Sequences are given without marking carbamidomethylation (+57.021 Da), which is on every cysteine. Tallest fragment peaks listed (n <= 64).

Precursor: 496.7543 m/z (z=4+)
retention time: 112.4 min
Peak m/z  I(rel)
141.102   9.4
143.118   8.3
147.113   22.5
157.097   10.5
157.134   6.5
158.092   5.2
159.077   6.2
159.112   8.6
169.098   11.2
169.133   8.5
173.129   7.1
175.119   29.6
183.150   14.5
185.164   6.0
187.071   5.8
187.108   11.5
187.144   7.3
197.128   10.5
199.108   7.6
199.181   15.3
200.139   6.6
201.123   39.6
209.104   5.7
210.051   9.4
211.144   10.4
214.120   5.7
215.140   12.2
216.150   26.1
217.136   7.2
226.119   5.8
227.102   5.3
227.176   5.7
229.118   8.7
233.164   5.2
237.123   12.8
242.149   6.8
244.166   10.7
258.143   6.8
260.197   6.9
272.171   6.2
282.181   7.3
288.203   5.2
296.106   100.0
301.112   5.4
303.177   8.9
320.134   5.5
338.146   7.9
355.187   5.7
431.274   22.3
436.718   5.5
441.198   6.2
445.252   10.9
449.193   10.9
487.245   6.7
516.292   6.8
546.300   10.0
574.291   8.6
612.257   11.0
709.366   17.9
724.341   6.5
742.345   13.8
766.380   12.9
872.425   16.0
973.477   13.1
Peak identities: y1 = 147.113 | b2 = 157.097 | y5³⁺ = 237.123 | a3 = 258.143 | int. EAH-H2O = 320.134 | int. EAH = 338.146 | y5²⁺ = 355.187 | y3 = 431.274 | y6²⁺ = 436.718 | y7²⁺ = 487.245 | y4 = 546.300 | y5 = 709.366 | y6 = 872.425 | y7 = 973.477
Call: GVEAHFGSLLTYYDQRK (prob. 90%)
Modifications: none | Precursor mass error: +1.5 ppm | Share of listed intensity explained: 22% | Neutral mass: 1982.988 Da | Stretches of unproven order: G1-V2, E3-L10, Q15-R16

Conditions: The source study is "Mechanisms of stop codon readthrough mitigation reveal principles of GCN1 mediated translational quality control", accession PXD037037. Organisms in this study: Caenorhabditis elegans and Homo sapiens. The digesting enzyme was trypsin. Precursors were fragmented using HCD; instrument: Q Exactive HF.